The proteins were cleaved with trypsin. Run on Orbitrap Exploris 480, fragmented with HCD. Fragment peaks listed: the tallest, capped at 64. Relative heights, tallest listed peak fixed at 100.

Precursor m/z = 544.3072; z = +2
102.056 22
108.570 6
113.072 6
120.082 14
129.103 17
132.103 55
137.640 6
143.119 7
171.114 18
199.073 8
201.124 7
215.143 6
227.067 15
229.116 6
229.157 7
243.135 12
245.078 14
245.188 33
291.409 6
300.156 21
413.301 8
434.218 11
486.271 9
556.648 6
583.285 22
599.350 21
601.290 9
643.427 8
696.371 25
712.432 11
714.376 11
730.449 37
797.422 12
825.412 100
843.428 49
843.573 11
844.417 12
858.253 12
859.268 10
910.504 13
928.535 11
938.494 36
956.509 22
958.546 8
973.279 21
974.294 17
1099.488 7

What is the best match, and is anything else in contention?
EDLSRLELL 0.99

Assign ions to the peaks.
| m/z | ion |
|---|---|
| 102.056 | a1 |
| 132.103 | y1 |
| 201.124 | int. LS |
| 227.067 | b2-H2O |
| 243.135 | int. LE |
| 245.078 | b2 |
| 245.188 | y2 |
| 486.271 | int. SRLE |
| 583.285 | b5-H2O |
| 601.290 | b5 |
| 696.371 | b6-H2O |
| 712.432 | y6-H2O |
| 714.376 | b6 |
| 730.449 | y6 |
| 825.412 | b7-H2O |
| 843.428 | b7 |
| 938.494 | b8-H2O |
| 956.509 | b8 |
| 958.546 | y8 |

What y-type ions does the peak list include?
y1, y2, y6 and y8.

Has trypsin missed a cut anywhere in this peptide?
Uncut after R5; total 1.

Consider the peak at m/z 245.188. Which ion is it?
m/z 245.188 represents y2, namely the last 2 residues (LL), charge 1+.